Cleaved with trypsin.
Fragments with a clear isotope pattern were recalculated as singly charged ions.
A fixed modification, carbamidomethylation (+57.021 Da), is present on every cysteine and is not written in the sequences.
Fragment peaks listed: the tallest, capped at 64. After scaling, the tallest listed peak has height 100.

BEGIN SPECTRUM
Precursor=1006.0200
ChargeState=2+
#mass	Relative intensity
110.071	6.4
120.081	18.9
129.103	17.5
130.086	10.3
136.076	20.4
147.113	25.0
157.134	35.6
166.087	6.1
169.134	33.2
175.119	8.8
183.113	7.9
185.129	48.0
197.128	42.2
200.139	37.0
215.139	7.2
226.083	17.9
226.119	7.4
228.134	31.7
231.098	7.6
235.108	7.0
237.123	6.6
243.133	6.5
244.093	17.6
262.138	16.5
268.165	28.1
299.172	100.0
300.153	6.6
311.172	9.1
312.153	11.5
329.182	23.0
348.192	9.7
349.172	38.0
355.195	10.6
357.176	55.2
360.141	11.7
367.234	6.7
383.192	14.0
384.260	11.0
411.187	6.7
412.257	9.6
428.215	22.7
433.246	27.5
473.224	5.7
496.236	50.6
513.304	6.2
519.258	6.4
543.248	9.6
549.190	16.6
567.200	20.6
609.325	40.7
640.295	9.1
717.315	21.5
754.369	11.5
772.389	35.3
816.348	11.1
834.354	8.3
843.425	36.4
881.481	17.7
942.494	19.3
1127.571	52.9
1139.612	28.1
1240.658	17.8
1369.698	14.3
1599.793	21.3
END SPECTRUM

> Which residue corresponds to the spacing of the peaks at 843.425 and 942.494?
The two peaks differ by 99.069; this matches valine (V), residue mass 99.068.

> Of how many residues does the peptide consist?
The peptide has 18 residues.

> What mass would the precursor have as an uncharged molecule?
Mass (neutral) 2010.025 Da, computed as (m/z − 1.00728) × 2.

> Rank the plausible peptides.
* ALNITEELGQVAYLFSDK, probability 99%

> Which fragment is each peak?
120.081: Imm-F
129.103: y1-H2O
130.086: y1-NH3
136.076: Imm-Y
147.113: y1
157.134: a2
185.129: b2
197.128: internal IT-H2O
200.139: internal LN-CO
215.139: internal IT
228.134: internal LN
231.098: internal TE
235.108: internal AY
243.133: internal EL
262.138: y2
299.172: b3
300.153: internal ELG
311.172: internal NIT-H2O
329.182: internal NIT
348.192: internal AYL
349.172: y3
360.141: internal TEE
384.260: a4
412.257: b4
428.215: internal ELGQ
473.224: internal ITEE
496.236: y4
513.304: b5
609.325: y5
754.369: b7-NH3
772.389: y6
843.425: y7
942.494: y8
1127.571: y10
1240.658: y11
1369.698: y12
1599.793: y14

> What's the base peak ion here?
m/z 299.172 = b3; the first 3 residues (ALN), charge 1+.

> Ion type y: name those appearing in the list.
y1, y2, y3, y4, y5, y6, y7, y8, y10, y11, y12 and y14.